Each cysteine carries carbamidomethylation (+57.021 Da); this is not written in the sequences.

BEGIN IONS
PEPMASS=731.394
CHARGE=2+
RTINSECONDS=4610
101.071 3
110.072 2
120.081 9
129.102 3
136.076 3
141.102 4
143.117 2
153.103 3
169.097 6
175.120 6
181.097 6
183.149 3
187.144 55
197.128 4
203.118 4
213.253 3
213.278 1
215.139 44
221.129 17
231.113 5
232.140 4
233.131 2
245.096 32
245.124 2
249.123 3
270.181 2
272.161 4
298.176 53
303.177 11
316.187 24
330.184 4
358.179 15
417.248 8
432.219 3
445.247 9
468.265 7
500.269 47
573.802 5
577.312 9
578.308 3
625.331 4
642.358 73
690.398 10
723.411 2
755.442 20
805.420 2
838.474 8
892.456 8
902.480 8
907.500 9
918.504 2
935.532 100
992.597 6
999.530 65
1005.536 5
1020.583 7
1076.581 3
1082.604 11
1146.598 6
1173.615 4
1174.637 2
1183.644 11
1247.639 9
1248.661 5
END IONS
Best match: TLTFPM[Oxidation]IPLEAGR
Probability correct: 99%
Lower-ranked matches: nothing close
Modifications: oxidation on M6 | Molecular formula: C66H108N16O19S | Intensity explained: 82% | Cleavages seen: 10 of 12 | Residues whose order the peaks leave open: T1-L2, P8-L9
Peak assignments:
935.532  y9-CH4SO
642.358  y6
999.530  y9
187.144  a2
298.176  b3-H2O
500.269  y9²⁺
215.139  b2
245.096  internal-PM[Oxidation]
316.187  b3
755.442  y7
221.129  internal-TF-CO
358.179  internal-PM[Oxidation]I
1082.604  y10-CH4SO
303.177  y3
1183.644  y11-CH4SO
120.081  imm. F
1247.639  y11
445.247  b4-H2O
838.474  y8-CH4SO
902.480  y8
175.120  y1
1146.598  y10
573.802  y10²⁺
231.113  internal-TF-H2O
625.331  y6-NH3
197.128  b2-H2O
232.140  y2
249.123  internal-TF
432.219  y4

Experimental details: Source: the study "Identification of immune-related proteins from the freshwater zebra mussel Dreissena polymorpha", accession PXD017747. This sample is of Dreissena polymorpha origin. Proteins were cut into peptides with trypsin. Run on Q Exactive HF.